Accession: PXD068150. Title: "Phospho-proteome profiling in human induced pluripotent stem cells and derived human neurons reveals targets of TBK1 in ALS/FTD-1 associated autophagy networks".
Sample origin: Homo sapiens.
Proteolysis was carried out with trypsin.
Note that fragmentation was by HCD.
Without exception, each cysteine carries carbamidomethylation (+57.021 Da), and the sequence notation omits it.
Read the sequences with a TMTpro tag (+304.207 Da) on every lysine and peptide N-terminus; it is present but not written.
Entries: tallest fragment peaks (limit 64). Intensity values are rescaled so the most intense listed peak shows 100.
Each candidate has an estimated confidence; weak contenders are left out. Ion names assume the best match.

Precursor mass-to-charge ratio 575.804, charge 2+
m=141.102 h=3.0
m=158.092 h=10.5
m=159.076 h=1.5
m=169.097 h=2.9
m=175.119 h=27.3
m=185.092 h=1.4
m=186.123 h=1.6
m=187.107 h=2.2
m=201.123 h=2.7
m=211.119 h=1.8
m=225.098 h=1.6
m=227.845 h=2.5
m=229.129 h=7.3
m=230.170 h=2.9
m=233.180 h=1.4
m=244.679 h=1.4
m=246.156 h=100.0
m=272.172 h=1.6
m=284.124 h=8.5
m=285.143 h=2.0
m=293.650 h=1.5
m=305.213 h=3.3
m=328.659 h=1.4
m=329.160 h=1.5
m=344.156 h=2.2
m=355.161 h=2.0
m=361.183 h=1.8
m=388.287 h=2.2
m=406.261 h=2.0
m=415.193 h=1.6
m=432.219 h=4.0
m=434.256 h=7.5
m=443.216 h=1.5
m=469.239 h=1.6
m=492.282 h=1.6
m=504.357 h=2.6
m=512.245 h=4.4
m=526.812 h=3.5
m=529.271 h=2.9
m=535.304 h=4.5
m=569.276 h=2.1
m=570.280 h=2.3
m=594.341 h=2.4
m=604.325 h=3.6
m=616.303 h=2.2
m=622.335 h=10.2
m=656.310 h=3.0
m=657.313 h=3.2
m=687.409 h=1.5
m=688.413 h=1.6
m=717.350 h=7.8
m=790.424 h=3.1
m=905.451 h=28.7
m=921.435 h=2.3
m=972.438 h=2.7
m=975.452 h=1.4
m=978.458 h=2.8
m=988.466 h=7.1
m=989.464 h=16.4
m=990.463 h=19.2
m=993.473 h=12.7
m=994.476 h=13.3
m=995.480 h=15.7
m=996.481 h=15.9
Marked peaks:
* 246.156 = y2
* 905.451 = b6
* 175.119 = y1
* 158.092 = y1-NH3
* 622.335 = b3
* 284.124 = internal PAD
* 717.350 = y7
* 434.256 = b1
* 229.129 = y2-NH3
* 535.304 = b2
* 512.245 = y5-NH3
* 432.219 = y4
* 604.325 = b3-H2O
* 305.213 = tag ion
* 790.424 = b5
* 141.102 = internal PA-CO
* 529.271 = y5
* 169.097 = internal PA
* 594.341 = a3
* 344.156 = y3-NH3
* 616.303 = y6
* 355.161 = internal PADA
* 406.261 = a1
* 361.183 = y3
* 415.193 = y4-NH3
* 185.092 = internal SP
Candidate sequences: {"ETSPADAR": 0.99}
Calculated mass: 1149.5951 Da; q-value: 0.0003; From protein: Rho guanine nucleotide exchange factor 1 (ARHGEF1, Q92888); Position in protein: 796-803; Organism: Homo sapiens; Observed mass: 1149.593 Da; Order taken from the database: none